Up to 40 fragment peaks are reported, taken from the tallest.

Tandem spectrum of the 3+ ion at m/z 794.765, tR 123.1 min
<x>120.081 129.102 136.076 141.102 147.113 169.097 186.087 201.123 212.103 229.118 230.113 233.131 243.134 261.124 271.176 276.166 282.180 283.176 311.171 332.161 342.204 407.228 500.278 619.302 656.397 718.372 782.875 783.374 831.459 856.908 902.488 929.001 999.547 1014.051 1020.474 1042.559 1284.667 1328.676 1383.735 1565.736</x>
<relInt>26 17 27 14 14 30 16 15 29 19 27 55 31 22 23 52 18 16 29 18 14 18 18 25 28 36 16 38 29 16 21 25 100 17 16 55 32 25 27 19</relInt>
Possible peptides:
- AGGLGGLGTRPAFEVPAIVVEDTR (highly likely)
PTMs: none; Formula: C105H172N30O33; Matched intensity: 55%; Bond coverage: 11 of 23; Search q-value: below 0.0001; Protein: Probable G-protein coupled receptor 162 (Gpr162, Q3UN16); Protein positions: 227-250; Measured neutral mass: 2381.273 Da; Order taken from the database: A1-G3, G6-L7, G8-E14, V20-D22, T23-R24
Assigned peaks: 120.081 [F immonium], 141.102 [int. PA-CO], 169.097 [int. PA], 186.087 [b(3)], 201.123 [int. EV-CO], 229.118 [int. EV], 276.166 [y(2)], 282.180 [int. PAI], 407.228 [y(7)-H2O++], 500.278 [y(9)++], 619.302 [y(5)], 718.372 [y(6)], 831.459 [y(7)], 902.488 [y(8)], 929.001 [y(17)++], 999.547 [y(9)], 1014.051 [y(19)++], 1042.559 [y(20)++], 1284.667 [b(14)], 1383.735 [b(15)]

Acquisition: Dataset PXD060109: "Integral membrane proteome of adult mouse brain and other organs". Sampled organism(s): Mus musculus. The sample: genotype: wild type; material: forebrain; extract: integral membrane fraction (carbonate-extracted); time: adult. Proteins were cut into peptides with trypsin.